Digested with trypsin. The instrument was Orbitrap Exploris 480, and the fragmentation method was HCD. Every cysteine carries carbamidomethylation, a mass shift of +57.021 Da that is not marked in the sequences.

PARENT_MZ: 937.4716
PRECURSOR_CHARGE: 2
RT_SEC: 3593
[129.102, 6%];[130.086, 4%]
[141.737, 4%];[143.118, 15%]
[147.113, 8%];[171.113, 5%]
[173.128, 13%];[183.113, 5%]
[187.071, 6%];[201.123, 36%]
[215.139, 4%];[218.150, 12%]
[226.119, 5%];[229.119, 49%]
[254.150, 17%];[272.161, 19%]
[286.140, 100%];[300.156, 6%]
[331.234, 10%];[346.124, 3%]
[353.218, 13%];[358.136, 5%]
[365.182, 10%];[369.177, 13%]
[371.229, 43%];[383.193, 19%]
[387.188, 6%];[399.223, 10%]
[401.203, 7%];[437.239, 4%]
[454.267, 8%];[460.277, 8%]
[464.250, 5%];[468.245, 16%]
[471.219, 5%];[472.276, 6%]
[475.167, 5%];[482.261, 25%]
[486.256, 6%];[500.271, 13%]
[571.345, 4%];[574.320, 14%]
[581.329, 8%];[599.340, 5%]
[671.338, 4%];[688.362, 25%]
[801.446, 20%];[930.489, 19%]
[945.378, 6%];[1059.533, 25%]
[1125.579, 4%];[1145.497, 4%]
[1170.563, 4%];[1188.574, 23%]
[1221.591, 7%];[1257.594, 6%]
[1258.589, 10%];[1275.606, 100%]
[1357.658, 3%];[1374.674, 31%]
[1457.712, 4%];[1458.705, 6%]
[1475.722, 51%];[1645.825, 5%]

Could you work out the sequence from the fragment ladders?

The precursor has m/z 937.4716 and charge 2+, which gives a neutral mass of 1872.929 Da.

y ions, from the C-terminus, starting at water plus a proton (19.018):
y1 147.113: +128.095 = K
y2 218.150: +71.037 = A
y3 331.234: +113.084 = L/I
y4 460.277: +129.043 = E
y5 574.320: +114.043 = N
y6 688.362: +114.042 = N
y7 801.446: +113.084 = L/I
y8 930.489: +129.043 = E
y9 1059.533: +129.044 = E
y10 1188.574: +129.041 = E
y11 1275.606: +87.032 = S
y12 1374.674: +99.068 = V
y13 1475.722: +101.048 = T
y15 1645.825: +170.103 = a gap that could be A + V, or G + L/I
From the last y ion to the intact peptide (MH+): 228.11 = a gap that could be D + L/I, or E + V, or M + P

b ladder, starting at 1.007 for a proton, read from the N-terminus:
b2 229.119: +228.112 = a gap that could be D + L/I, or E + V, or M + P
b3 286.140: +57.021 = G
b4 399.223: +113.083 = L/I
b5 500.271: +101.048 = T
b6 599.340: +99.069 = V

Together the steps give (228.112 Da)GLTVSEEELNNELAK, with each open stretch written as its mass. Any L could be I.

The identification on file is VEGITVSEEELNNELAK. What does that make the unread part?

The gap of 228.112 is VE, calculated 228.111.
Its calculated mass is 1872.932 Da, and the precursor gives 1872.929.

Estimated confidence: 0.99
Ions assigned: 129.102 y1-H2O | 130.086 y1-NH3 | 143.118 GI-CO internal | 147.113 y1 | 171.113 GI internal | 187.071 EG internal | 201.123 a2 | 215.139 IT internal | 218.150 y2 | 229.119 b2 | 254.150 GIT-H2O internal | 272.161 GIT internal | 286.140 b3 | 300.156 EGI internal | 331.234 y3 | 346.124 SEE internal | 358.136 NNE internal | 371.229 a4 | 399.223 b4 | 401.203 EGIT internal | 460.277 y4 | 471.219 ELNN internal | 472.276 a5 | 475.167 SEEE internal | 482.261 b5-H2O | 500.271 b5 | 571.345 a6 | 574.320 y5 | 581.329 b6-H2O | 599.340 b6 | 671.338 y6-NH3 | 688.362 y6 | 801.446 y7 | 930.489 y8 | 1059.533 y9 | 1170.563 y10-H2O | 1188.574 y10 | 1257.594 y11-H2O | 1258.589 y11-NH3 | 1275.606 y11 | 1357.658 y12-NH3 | 1374.674 y12 | 1457.712 y13-H2O | 1458.705 y13-NH3 | 1475.722 y13 | 1645.825 y15